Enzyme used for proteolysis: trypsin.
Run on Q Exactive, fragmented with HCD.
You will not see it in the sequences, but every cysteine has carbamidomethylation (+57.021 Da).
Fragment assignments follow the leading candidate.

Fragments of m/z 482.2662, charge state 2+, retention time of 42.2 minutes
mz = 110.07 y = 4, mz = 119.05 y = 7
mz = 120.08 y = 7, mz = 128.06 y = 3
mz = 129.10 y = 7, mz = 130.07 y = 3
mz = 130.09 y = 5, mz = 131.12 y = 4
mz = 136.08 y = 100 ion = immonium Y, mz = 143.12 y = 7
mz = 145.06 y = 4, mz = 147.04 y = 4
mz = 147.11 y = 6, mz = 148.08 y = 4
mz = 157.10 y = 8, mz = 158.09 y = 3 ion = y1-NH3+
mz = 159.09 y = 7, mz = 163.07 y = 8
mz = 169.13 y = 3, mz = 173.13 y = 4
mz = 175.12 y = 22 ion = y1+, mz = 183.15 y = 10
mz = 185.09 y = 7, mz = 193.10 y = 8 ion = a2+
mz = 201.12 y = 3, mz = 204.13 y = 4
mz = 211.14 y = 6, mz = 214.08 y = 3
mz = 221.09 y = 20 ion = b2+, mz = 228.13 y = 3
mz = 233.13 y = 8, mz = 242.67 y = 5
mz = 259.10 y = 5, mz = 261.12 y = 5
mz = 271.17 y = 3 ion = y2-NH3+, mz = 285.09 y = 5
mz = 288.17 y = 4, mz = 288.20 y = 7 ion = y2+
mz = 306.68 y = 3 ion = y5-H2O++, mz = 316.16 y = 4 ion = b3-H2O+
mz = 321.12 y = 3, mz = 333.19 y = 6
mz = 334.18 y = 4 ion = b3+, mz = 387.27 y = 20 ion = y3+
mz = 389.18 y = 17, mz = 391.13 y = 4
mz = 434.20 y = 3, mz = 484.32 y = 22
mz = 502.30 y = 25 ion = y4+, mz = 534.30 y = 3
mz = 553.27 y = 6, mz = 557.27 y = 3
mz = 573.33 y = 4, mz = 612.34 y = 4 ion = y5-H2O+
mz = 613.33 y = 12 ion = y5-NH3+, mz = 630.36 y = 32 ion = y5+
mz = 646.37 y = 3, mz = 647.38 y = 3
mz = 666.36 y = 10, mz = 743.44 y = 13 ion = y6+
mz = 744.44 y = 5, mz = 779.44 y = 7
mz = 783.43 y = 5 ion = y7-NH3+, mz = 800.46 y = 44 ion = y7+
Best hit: YGLQDVLR
Posterior probability: 80%
Next best: YGLQDVIR, 15%
Neutral mass: 962.518 Da